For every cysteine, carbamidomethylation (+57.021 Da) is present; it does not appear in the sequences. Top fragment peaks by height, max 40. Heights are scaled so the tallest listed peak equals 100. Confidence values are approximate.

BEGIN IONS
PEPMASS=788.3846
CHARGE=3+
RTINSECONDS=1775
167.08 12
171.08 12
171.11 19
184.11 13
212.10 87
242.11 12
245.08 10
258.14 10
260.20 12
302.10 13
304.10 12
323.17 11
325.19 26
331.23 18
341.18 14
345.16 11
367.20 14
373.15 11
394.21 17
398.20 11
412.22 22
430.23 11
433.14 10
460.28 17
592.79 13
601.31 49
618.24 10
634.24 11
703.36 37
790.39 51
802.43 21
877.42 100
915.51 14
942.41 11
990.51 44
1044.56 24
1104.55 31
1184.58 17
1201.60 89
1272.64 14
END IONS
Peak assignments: 171.11 is b2, 184.11 is PN-CO internal, 212.10 is PN internal, 245.08 is DE internal, 258.14 is b3, 260.20 is y2, 302.10 is GDE internal, 325.19 is PNL internal, 331.23 is y3, 341.18 is b4-H2O, 412.22 is b5-H2O, 430.23 is b5, 460.28 is y4, 592.79 is y11-NH3++, 601.31 is y11++, 703.36 is y6, 790.39 is y7, 877.42 is y8, 990.51 is y9, 1104.55 is y10, 1184.58 is y11-NH3, 1201.60 is y11, 1272.64 is y12
Possible sequences:
1. GLSTAVGDEGGFAPNLSSNEEAIK [confident, 99%]
Molecular formula: C100H159N27O39; Mass error: +1.3 ppm; Bonds covered: 13 of 23; Order not fixed by the main ion series: G1-L2, T4-A5, V6-F12, N19-E20, I23-K24

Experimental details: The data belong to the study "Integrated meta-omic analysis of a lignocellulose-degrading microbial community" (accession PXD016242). Recorded for this sample: organism: SEM1b microbial consortium (Ruminiclostridium thermocellum, Coprothermobacter proteolyticus, Methanothermobacter thermautotrophicus and others); material: cells from culture; medium: spruce cellulose medium; time: 13 h. Enzyme used for proteolysis: trypsin. Spectra were recorded on Q Exactive using HCD fragmentation.